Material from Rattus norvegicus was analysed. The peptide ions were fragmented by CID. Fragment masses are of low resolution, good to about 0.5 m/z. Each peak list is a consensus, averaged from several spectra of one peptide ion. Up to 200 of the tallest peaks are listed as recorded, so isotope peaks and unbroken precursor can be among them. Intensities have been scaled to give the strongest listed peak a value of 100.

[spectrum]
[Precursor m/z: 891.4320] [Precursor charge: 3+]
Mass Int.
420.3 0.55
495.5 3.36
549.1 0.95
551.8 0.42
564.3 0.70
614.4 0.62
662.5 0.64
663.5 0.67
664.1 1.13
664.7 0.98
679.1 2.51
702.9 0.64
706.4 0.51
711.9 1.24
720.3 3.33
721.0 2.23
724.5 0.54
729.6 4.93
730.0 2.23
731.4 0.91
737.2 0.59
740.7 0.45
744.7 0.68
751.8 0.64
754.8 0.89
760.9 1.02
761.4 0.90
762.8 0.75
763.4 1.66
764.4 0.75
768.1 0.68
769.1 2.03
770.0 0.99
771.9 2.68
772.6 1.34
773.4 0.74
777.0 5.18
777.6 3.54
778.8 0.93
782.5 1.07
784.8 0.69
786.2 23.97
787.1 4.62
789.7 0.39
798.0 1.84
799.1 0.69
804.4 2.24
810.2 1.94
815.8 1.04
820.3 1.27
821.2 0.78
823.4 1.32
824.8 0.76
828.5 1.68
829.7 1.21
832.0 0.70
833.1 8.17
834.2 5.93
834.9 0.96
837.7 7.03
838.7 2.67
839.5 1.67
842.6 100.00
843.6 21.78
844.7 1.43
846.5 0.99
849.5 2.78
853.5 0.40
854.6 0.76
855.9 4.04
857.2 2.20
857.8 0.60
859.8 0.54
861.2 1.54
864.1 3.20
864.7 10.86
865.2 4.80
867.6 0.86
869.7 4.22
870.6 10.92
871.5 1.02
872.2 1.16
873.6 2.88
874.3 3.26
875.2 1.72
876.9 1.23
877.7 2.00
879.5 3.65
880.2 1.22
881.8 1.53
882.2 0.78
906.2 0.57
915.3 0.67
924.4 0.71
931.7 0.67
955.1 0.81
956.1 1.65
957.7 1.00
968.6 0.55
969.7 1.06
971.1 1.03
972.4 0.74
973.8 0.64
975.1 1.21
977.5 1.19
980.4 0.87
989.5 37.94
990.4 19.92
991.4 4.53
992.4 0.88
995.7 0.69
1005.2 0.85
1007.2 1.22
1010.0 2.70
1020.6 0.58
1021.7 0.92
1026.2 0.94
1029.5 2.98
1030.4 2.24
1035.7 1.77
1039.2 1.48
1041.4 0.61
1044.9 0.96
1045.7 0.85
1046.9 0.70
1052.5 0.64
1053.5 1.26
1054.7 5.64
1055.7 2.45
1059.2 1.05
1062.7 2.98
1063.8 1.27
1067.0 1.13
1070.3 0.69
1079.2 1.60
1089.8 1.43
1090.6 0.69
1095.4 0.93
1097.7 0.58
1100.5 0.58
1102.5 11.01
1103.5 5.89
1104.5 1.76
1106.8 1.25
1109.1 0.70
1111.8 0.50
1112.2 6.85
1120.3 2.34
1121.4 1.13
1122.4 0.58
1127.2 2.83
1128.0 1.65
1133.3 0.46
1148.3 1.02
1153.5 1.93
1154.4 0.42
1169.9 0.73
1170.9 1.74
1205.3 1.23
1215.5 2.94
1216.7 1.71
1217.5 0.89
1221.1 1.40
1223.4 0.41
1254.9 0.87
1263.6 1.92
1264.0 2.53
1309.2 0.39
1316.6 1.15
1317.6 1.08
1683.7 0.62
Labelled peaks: 842.6 b15++ | 989.5 y8+ | 786.2 b14++ | 990.4 y8+ isotope | 1102.5 y9+ | 1103.5 y9+ isotope | 777.0 b14-H2O++ | 729.6 b13++ | 879.5 b7+ | 1062.7 b19++ | 1127.2 b20++ | 679.1 b12++
Top candidate: FPHLHSC(+57.02)FSGGETLLPETLESWK
Estimated probability: 99%
Runners-up: -
PTMs: carbamidomethylation on C7; Elemental formula: C122H178N30O36S; Calculated monoisotopic mass: 2671.2741 Da; From protein: Acyl-coenzyme A synthetase ACSM2, mitochondrial (Acsm2, O70490); Residues: 328-350; Species: Rattus norvegicus